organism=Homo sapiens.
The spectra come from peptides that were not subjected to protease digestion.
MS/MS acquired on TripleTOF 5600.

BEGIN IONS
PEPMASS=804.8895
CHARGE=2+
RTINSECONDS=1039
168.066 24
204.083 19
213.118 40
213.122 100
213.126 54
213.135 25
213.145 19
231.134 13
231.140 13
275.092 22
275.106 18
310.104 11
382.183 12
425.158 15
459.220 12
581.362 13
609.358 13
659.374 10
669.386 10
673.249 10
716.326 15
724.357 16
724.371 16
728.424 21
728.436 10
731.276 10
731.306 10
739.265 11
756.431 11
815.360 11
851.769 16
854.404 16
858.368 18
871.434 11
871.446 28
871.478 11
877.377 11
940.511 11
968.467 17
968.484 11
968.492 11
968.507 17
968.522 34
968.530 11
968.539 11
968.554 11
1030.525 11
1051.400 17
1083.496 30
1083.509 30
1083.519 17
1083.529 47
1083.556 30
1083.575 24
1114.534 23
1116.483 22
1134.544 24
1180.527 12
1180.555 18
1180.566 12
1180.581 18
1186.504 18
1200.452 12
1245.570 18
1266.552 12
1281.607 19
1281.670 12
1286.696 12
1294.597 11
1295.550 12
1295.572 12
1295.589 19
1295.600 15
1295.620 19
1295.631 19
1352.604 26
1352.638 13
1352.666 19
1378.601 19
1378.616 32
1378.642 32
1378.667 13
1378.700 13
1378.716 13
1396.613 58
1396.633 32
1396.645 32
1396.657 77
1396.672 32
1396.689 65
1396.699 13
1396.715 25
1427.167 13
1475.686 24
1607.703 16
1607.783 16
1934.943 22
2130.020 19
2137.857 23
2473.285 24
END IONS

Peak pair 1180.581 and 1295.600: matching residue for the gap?
The observed gap, 115.019, agrees with the residue mass of aspartate (D), 115.027.

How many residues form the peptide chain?
The peptide is 14 residues long.

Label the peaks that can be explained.
y2 +PP	213.122
y12	1396.689
b6	724.371
b7 +F	871.446
b8 +P	968.492
b9 +D	1083.519
b10 +P	1180.581
b11 +D	1295.600
b12 +T	1396.645
y12-H2O	1378.667
b12-H2O	1378.642
b13-H2O	1475.686

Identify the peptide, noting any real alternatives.
DPLQRNFPDPDTPP [99%]

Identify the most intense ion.
You are looking at y2 at m/z 213.122, which corresponds to the last 2 residues (PP), charge 1+.

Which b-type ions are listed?
b6, b7, b8, b9, b10, b11 and b12.

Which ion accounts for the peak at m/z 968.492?
m/z 968.492 corresponds to b8, i.e. the first 8 residues (DPLQRNFP), charge 1+.

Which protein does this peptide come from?
Ubiquitin thioesterase OTU1 (YOD1, Q5VVQ6), residues 269 to 282.